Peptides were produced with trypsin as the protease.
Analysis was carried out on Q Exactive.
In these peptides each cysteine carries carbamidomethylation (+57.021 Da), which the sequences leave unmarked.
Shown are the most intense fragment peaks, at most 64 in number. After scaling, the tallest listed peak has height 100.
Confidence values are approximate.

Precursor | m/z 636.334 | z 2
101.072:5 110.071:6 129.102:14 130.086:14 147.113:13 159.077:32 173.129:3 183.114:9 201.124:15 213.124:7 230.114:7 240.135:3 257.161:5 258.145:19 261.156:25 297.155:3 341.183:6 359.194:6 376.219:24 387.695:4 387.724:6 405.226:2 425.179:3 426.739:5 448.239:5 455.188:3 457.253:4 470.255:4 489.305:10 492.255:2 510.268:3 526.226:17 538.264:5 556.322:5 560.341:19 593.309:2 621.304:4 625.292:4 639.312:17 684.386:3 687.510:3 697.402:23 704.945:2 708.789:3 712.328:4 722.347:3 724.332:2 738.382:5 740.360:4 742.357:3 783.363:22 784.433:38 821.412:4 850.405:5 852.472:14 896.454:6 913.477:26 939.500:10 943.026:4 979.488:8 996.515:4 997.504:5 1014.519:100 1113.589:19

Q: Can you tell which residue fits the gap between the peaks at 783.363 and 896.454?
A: gap=113.091; residue=leucine or isoleucine (L/I); residue mass=113.084

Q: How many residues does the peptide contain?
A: The peptide has 12 residues.

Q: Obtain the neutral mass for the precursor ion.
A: Neutral mass: 1270.653 Da; formula: (m/z − 1.00728) × 2.

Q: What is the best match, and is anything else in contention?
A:
- SAVTESHAITQK: confident

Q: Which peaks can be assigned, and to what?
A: 101.07 is immonium Q; 110.07 is immonium H; 129.10 is y1-18; 130.09 is y1-17; 147.11 is y1; 159.08 is b2; 173.13 is int(VT-28); 183.11 is int(VT-18); 201.12 is int(VT); 230.11 is int(TQ); 240.14 is b3-18; 257.16 is y2-18; 258.15 is b3; 341.18 is b4-18; 359.19 is b4; 376.22 is y3; 425.18 is int(ESHA); 448.24 is y8-18(2+); 455.19 is int(TESH); 489.31 is y4; 560.34 is y5; 697.40 is y6; 712.33 is b7; 783.36 is b8; 784.43 is y7; 896.45 is b9; 913.48 is y8; 979.49 is b10-18; 996.52 is y9-18; 997.50 is b10; 1014.52 is y9; 1113.59 is y10

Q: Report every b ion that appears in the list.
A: b2, b3, b4, b7, b8, b9 and b10.